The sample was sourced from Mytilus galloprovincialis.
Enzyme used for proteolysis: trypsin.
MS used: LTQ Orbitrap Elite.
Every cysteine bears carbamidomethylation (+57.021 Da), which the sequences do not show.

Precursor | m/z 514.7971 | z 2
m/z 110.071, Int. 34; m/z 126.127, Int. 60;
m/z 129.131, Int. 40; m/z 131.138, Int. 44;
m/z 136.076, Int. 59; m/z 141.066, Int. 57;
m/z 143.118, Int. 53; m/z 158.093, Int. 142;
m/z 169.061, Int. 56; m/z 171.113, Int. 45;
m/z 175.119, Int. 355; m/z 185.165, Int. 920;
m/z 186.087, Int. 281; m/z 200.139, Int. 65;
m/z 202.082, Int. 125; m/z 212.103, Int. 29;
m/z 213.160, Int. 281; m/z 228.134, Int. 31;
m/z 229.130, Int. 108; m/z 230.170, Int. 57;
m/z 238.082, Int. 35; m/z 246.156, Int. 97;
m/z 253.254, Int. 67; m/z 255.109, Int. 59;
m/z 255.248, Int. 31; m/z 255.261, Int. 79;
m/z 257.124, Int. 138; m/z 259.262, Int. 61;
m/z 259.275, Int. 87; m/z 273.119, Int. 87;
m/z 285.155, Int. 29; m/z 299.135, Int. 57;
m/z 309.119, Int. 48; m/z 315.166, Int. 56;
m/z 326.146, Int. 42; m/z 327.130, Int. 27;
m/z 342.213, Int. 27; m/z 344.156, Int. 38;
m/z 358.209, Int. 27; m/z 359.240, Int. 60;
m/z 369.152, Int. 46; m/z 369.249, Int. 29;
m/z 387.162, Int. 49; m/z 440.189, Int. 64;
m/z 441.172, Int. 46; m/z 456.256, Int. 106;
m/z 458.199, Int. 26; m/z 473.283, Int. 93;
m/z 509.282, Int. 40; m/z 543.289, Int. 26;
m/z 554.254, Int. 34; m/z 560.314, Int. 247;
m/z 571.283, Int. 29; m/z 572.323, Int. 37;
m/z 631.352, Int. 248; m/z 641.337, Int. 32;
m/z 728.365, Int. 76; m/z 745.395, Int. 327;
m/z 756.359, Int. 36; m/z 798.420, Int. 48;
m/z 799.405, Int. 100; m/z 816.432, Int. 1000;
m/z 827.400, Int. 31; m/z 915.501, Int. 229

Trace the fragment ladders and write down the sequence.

Converting the precursor at m/z 514.7971 (2+) to neutral mass gives 1027.580 Da.

y ions in order from the C-terminus, measured from water plus a proton (19.018):
y1 175.119: +156.101 = R
y2 246.156: +71.037 = A
y3 359.240: +113.084 = L/I
y4 473.283: +114.043 = N
y5 560.314: +87.031 = S
y6 631.352: +71.038 = A
y7 745.395: +114.043 = N
y8 816.432: +71.037 = A
y9 915.501: +99.069 = V
From the last y ion to the intact peptide (MH+): 113.09 = L/I

IVANASNIAR is the matched peptide, and its calculated mass is 1027.577 Da. These steps cannot tell L from I.

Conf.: 0.99
Peaks accounted for: 143.118 internal VA-CO, 158.093 y1-NH3+, 171.113 internal VA, 175.119 y1+, 185.165 a2+, 186.087 internal AN, 200.139 internal NI-CO, 202.082 internal SN, 213.160 b2+, 228.134 internal NI, 229.130 y2-NH3+, 246.156 y2+, 255.109 internal NAS-H2O, 257.124 internal ANA, 273.119 internal NAS, 285.155 internal VAN, 315.166 internal SNI, 342.213 y3-NH3+, 344.156 internal ANAS, 359.240 y3+, 387.162 internal NASN, 456.256 y4-NH3+, 473.283 y4+, 543.289 y5-NH3+, 560.314 y5+, 631.352 y6+, 728.365 y7-NH3+, 745.395 y7+, 798.420 y8-H2O+, 799.405 y8-NH3+, 816.432 y8+, 915.501 y9+